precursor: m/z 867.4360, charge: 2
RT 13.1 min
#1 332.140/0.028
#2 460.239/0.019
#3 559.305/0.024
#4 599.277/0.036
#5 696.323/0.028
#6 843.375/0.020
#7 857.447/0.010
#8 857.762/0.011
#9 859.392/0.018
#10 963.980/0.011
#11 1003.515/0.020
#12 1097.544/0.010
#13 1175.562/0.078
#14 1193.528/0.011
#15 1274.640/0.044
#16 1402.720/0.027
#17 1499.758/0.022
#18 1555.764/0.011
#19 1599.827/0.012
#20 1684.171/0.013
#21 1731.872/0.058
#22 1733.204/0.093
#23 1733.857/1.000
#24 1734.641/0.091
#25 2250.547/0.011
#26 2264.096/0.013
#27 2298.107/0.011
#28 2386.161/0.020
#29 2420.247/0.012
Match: [Acetyl]-AAEREPPPLGDVKPTD, good, 90%
Modified residues: acetylation on the N-terminus
Molecular formula: C75H120N20O27
Precursor error: -3.3 ppm
Share of listed intensity explained: 75%
Backbone bonds with an ion: 7 of 15
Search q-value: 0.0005
Organism: Mus musculus
Residues the ladder does not order: A1-E5, P7-L9, G10-D11, T15-D16
Assignments: 332.140 is y3, 460.239 is y4, 559.305 is y5, 599.277 is b5, 696.323 is b6, 1003.515 is b9, 1175.562 is b11, 1274.640 is b12, 1402.720 is b13, 1499.758 is b14, 1733.857 is parent

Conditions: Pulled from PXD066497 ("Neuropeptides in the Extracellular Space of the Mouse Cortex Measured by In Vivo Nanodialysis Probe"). Species of origin: Mus musculus. Keep in mind that nobody digested this sample with a protease before measuring it. The measurements were made on timsTOF Pro.